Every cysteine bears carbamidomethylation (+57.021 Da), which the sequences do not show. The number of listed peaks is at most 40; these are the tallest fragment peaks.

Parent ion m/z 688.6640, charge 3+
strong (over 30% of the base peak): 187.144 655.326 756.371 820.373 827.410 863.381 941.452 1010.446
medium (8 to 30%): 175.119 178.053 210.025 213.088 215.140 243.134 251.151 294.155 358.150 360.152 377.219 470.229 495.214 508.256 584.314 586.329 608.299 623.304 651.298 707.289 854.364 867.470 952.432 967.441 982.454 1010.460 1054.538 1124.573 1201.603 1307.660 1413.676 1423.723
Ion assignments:
| m/z | ion |
|---|---|
| 175.119 | y1 |
| 213.088 | int(PD) |
| 294.155 | b2 |
| 358.150 | int(HYG) |
| 377.219 | y3 |
| 495.214 | int(HYGH) |
| 508.256 | y4 |
| 623.304 | a5 |
| 651.298 | b5 |
| 655.326 | y5 |
| 756.371 | y6 |
| 827.410 | y7 |
| 863.381 | b7 |
| 941.452 | y8 |
| 982.454 | a8 |
| 1010.446 | b8 |
| 1054.538 | y9 |
| 1201.603 | y10 |
| 1413.676 | y12 |
Sequence: (carb)-LHYGHPDFINATFMTTR
Confidence: 0.85
Also possible: none of these (prob. 0.15)
Modified residues: carbamylation on the N-terminus; Calculated mass: 2062.9683 Da; Precursor error: +0.9 ppm; Explained intensity: 64%; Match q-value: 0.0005; Order taken from the database: L1-H2, Y3-H5, P6-D7

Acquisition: Species listed for the study: Chlamydomonas reinhardtii and Saccharomyces cerevisiae. Experimental condition: material: cell lysate; medium: full medium with 2% glucose; extract: GFP-Trap co-immunoprecipitation, on-bead tryptic digest. Protease used: trypsin. MS/MS acquired on Q Exactive HF. Fragment m/z values are singly charged equivalents where a charge could be assigned, and as recorded otherwise.